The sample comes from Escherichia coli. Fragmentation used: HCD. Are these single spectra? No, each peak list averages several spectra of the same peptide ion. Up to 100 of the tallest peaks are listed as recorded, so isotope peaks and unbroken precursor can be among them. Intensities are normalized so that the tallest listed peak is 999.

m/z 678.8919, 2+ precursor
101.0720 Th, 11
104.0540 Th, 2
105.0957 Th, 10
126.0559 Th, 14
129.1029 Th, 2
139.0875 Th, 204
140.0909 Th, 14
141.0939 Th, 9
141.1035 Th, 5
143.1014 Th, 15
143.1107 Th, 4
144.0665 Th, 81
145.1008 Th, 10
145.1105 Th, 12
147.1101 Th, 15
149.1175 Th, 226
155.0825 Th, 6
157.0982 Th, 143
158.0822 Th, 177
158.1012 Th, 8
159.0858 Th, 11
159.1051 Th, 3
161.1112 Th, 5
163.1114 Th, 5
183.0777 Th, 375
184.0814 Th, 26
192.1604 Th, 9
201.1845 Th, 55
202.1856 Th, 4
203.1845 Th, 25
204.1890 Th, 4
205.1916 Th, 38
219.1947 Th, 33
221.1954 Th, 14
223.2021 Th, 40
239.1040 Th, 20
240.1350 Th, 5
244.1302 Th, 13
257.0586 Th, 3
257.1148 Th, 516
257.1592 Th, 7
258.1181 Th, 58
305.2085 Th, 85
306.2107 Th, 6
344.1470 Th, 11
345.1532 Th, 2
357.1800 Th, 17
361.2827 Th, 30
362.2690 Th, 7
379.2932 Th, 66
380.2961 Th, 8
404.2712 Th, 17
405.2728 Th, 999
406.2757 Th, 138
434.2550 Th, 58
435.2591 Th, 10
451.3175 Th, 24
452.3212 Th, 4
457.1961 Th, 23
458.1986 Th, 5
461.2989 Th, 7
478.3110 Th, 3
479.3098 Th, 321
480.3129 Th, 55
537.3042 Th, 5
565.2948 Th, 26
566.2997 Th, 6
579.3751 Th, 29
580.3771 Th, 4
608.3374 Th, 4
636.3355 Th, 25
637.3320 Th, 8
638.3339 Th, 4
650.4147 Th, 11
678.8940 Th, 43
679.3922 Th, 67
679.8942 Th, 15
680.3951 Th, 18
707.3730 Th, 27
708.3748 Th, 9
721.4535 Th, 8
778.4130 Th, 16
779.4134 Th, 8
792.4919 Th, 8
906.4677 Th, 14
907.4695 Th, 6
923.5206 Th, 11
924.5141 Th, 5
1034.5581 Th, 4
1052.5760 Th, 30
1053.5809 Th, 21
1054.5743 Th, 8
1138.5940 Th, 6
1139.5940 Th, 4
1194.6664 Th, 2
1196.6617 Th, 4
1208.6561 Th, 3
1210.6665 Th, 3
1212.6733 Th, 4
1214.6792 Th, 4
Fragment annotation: y1 +K(+304.21) (451.32), y2 +Q (579.38), y3 +A (650.41), y4 +A (721.45), y5 +A (792.49), y6 +M (923.52), b1 +(+304.21)-E (434.26), b2 +M (565.29), b3 +A (636.34), b4 +A (707.37), b5 +A (778.41), b6 +Q (906.47), a2 (537.30), a3 (608.34), p++ (678.89), Imm-Q (101.07), Imm-M (104.05), intact tag (305.21), intact tag M+1 (306.21), b1 M+1 (435.26), y1 M+1 (452.32), b2 M+1 (566.30), y2 M+1 (580.38), b3 M+1 (637.33), b3 M+2 (638.33), p++ M+1 (679.39), p++ M+2 (679.89), p++ M+3 (680.40), b4 M+1 (708.37), b5 M+1 (779.41), b6 M+1 (907.47), y6 M+1 (924.51)
Sequence: (+304.21)-EMAAAQK(+304.21) (confidence 90%)
Modified residues: an iTRAQ 8-plex tag on the N-terminus and an iTRAQ 8-plex tag on K7
Elemental formula: C44[13C]14H101N15[15N]2O17S
Theoretical neutral mass: 1355.7692 Da
Explained intensity: 13%
Bond coverage: 6 of 6
Source protein: NADH-quinone oxidoreductase subunit G (nuoG, P33602)
Location: 403-409
Protein's organism: Escherichia coli
Order not fixed by the main ion series: none